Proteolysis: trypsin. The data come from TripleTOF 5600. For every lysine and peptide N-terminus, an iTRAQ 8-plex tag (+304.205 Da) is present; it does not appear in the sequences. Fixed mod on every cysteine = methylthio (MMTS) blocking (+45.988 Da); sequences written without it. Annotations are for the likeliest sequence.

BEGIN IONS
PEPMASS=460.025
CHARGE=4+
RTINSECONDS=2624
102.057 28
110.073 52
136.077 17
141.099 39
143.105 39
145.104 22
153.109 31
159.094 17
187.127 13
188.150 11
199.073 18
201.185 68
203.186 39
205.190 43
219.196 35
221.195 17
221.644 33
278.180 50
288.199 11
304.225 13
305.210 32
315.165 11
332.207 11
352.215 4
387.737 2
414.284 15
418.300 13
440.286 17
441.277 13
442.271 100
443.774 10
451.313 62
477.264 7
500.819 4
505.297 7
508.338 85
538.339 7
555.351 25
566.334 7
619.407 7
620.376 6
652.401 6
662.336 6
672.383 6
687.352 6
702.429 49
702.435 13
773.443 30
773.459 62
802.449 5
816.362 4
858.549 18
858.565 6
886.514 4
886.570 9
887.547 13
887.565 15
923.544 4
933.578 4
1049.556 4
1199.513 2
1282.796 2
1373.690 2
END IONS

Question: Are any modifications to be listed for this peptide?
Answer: Nope.

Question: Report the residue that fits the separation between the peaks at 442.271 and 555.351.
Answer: Gap 113.080: leucine or isoleucine (L/I), residue mass 113.084.

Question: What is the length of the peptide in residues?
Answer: 12 residues long.

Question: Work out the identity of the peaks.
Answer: y1 +K (451.313), y2 +G (508.338), b1 +H (442.271), b1²⁺ (221.644), b2 +L (555.351), b2²⁺ (278.180), b3 +F (702.429), b4 +A (773.459), b5²⁺ +I (443.774), a1 (414.284), int LGGS (315.165), immonium H (110.073), tag ion (305.210)

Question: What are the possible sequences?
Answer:
- HLFAILGGSEGK (confidence 99%)

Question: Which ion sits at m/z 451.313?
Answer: m/z 451.313 represents y1, namely the last residue (K), charge 1+.

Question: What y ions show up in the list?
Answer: y1 and y2.